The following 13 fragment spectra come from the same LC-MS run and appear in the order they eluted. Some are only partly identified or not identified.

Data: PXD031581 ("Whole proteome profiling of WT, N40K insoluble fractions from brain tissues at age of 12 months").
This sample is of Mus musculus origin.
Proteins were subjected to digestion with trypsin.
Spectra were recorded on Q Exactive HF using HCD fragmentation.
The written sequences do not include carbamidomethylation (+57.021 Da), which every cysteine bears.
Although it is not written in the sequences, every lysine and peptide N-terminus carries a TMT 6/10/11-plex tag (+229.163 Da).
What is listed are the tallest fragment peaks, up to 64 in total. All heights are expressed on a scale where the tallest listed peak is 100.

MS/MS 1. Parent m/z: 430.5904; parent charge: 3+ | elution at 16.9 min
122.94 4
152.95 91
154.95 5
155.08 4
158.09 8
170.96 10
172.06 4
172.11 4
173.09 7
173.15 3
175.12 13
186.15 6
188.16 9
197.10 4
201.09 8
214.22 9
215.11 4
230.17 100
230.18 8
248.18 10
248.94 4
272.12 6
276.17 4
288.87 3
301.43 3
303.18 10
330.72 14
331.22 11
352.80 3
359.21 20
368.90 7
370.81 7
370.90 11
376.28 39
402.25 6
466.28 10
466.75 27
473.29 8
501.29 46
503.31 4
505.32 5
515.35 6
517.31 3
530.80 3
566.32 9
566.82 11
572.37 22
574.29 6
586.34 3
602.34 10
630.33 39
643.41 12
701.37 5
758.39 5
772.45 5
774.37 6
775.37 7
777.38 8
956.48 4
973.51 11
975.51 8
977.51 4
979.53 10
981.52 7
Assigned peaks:
  376.28 y1
  330.72 y4²⁺
  466.28 y7²⁺
  359.21 b1
  501.29 b3
  630.33 b4
  701.37 b5
  758.39 b6
  515.35 y2-NH3
  572.37 y3-NH3
  643.41 y4-NH3
  772.45 y5-NH3
  331.22 a1
  402.25 a2
  473.29 a3
  602.34 a4
  272.12 internal-AAE
  230.17 cleaved tag
Leading candidate: EAAEAGRK
Confidence: 99%
Not ruled out: nothing close

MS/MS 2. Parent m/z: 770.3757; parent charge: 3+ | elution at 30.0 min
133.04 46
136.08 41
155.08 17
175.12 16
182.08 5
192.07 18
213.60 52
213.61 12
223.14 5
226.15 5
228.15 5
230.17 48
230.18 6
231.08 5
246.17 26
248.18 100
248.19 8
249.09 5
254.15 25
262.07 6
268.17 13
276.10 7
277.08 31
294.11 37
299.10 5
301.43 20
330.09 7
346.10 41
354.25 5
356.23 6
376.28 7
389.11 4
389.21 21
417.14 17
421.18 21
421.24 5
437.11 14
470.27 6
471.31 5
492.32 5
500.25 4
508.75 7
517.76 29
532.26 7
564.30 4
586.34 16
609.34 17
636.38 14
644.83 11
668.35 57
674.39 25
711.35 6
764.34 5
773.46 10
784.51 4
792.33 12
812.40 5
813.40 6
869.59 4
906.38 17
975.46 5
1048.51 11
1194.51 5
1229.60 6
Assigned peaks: no assignments
Leading candidate: unassigned

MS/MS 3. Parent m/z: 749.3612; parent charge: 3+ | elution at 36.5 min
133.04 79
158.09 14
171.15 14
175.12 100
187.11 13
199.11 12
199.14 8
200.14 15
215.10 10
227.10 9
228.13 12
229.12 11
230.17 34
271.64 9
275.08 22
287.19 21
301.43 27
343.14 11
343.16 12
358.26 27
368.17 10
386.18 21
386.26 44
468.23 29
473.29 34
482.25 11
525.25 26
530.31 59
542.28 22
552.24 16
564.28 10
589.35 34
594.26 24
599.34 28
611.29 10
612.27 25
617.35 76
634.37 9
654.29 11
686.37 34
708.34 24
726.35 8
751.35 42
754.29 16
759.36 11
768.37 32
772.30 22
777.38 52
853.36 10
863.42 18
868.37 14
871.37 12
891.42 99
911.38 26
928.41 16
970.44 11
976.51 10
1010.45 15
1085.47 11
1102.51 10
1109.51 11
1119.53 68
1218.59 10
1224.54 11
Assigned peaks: no assignments
Leading candidate: no confident match

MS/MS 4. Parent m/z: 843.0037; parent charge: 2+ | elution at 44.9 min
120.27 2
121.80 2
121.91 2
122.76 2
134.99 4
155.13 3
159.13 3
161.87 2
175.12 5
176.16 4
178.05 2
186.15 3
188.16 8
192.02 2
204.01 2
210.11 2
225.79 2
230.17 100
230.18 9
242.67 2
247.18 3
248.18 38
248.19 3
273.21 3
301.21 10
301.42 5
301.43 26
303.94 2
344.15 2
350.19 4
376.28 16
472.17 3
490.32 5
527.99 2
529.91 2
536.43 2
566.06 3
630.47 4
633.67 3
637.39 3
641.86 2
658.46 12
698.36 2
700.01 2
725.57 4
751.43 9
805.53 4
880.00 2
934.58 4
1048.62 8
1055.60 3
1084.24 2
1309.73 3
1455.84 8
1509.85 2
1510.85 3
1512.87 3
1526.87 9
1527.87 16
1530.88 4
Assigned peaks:
  376.28 y1
  490.32 y2
  637.39 y3
  751.43 y4
  301.21 b1
  658.46 b2
  805.53 b3
  934.58 b4
  1048.62 b5
  1309.73 b7
  273.21 a1
  630.47 a2
  230.17 cleaved tag
Leading candidate: AKFENFNK
Confidence: 99%
Not ruled out: nothing close

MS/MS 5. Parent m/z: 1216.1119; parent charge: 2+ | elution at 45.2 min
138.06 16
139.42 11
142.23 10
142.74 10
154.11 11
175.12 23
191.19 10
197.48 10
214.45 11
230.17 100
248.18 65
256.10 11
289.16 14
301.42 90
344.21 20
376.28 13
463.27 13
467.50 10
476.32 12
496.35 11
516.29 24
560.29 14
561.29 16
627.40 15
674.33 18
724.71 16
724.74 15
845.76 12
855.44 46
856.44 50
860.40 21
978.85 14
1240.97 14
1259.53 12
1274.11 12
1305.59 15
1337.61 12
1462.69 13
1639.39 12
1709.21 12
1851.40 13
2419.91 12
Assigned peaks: no assignments
Leading candidate: unknown

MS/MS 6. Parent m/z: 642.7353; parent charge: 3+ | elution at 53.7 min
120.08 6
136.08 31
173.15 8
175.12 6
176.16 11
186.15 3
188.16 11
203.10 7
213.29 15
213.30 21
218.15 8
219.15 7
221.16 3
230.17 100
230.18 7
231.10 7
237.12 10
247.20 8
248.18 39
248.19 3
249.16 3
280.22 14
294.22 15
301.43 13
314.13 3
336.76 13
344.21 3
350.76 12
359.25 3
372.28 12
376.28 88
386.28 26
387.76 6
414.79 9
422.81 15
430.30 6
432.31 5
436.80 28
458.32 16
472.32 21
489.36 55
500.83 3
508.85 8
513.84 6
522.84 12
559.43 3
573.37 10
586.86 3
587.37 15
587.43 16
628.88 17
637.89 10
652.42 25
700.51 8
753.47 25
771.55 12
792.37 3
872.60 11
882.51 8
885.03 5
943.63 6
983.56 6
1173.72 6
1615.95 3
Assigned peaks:
  376.28 y1
  489.36 y2
  652.42 y3
  753.47 y4
  882.51 y5
  983.56 y6
  587.43 b1
  294.22 b1²⁺
  700.51 b2
  350.76 b2²⁺
  771.55 b3
  386.28 b3²⁺
  872.60 b4
  436.80 b4²⁺
  943.63 b5
  472.32 b5²⁺
  522.84 b6²⁺
  1173.72 b7
  587.37 b7²⁺
  637.89 b8²⁺
  359.25 y1-NH3
  513.84 b6-H2O²⁺
  628.88 b8-H2O²⁺
  559.43 a1
  203.10 internal-TE-CO
  231.10 internal-TE
  136.08 Imm-Y
  230.17 cleaved tag
Leading candidate: KLATATETYIK
Confidence: 90%
Not ruled out: nothing close

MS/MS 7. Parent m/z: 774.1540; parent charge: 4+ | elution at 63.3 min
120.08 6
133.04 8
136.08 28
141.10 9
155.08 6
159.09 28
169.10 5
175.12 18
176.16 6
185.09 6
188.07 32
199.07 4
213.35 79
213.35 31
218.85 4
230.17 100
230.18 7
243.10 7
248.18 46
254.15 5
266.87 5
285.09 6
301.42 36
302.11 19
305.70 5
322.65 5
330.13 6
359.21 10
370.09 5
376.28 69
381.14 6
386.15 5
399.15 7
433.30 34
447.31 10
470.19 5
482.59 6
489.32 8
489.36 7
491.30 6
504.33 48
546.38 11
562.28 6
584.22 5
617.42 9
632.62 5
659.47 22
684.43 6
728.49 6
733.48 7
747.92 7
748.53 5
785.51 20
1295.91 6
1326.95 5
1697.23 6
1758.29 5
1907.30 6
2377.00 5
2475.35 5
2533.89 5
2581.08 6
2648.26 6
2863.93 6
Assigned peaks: no assignments
Leading candidate: not identified

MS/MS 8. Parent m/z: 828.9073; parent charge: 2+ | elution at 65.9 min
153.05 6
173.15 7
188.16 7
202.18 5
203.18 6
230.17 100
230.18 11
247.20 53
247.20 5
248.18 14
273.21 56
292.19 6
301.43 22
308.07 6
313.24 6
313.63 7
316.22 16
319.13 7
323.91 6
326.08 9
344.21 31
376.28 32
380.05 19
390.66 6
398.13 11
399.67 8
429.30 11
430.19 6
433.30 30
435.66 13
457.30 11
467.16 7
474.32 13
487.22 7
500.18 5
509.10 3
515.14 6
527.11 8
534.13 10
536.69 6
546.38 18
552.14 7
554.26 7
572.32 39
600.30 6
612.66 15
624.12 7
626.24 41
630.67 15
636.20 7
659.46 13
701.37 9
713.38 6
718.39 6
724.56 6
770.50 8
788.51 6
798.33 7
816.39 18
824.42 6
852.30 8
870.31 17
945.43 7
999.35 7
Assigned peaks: no assignments
Leading candidate: unassigned

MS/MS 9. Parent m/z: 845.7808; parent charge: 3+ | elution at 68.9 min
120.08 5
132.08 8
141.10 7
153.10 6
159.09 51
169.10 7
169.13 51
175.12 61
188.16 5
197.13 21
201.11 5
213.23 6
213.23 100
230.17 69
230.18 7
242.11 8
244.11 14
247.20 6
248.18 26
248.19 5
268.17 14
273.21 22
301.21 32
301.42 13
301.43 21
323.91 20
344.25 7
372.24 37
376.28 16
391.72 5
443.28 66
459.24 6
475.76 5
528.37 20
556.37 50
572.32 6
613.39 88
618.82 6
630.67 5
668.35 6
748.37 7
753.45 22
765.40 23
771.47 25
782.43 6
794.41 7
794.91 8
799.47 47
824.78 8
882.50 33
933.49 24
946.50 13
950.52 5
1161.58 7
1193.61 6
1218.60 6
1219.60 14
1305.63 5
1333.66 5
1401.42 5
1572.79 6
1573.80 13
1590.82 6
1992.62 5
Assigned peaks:
  175.12 y1
  782.43 y6
  391.72 y6²⁺
  950.52 y8
  475.76 y8²⁺
  301.21 b1
  372.24 b2
  443.28 b3
  556.37 b4
  613.39 b5
  799.47 b6
  946.50 b7
  668.35 y5-NH3
  765.40 y6-NH3
  933.49 y8-NH3
  1161.58 y10-NH3
  1218.60 y11-NH3
  1305.63 y12-NH3
  1572.79 y15-NH3
  882.50 b7-CH4SO
  273.21 a1
  344.25 a2
  528.37 a4
  771.47 a6
  141.10 internal-PA-CO
  169.10 internal-PA
  169.13 internal-PV-CO
  197.13 internal-PV
  242.11 internal-SGP
  244.11 internal-GW
  268.17 internal-PVA
  159.09 Imm-W
  230.17 cleaved tag
Leading candidate: AAAIGWM(ox)PVASGPMPAPPRQER
Confidence: 90%
Not ruled out: nothing close

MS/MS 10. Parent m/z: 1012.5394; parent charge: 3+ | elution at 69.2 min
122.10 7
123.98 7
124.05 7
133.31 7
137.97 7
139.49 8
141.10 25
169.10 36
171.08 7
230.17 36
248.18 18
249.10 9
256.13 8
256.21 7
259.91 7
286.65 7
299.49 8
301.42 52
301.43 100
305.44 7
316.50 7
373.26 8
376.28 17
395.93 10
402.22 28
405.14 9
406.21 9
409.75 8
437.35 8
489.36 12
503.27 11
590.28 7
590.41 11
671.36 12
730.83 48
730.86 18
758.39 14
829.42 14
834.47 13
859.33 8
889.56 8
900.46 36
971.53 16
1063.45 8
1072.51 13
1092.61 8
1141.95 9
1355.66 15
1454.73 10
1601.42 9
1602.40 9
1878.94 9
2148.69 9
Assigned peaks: no assignments
Leading candidate: unidentified

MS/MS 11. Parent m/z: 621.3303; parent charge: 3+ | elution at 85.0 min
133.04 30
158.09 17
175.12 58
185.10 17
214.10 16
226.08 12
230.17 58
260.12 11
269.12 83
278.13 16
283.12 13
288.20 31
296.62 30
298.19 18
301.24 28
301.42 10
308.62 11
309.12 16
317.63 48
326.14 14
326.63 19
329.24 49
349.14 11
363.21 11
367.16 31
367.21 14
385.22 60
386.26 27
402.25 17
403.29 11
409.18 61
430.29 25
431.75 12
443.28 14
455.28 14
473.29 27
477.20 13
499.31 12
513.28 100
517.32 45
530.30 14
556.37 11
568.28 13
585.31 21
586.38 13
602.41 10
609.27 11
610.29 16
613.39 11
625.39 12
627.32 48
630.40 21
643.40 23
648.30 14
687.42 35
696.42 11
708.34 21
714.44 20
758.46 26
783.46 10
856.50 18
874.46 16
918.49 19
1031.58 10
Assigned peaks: no assignments
Leading candidate: not identified

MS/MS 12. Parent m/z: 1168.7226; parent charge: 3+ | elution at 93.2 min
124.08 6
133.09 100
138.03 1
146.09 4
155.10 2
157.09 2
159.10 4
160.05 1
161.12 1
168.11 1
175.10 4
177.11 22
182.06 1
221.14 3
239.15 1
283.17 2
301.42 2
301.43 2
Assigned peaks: no assignments
Leading candidate: no reliable match

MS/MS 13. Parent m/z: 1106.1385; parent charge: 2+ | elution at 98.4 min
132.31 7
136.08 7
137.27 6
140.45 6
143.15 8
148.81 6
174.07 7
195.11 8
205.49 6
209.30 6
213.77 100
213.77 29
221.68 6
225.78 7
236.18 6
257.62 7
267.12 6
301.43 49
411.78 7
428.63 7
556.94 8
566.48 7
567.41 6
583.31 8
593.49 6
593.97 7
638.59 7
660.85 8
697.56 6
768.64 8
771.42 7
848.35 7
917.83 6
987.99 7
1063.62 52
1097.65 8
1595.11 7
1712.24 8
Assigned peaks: no assignments
Leading candidate: no reliable match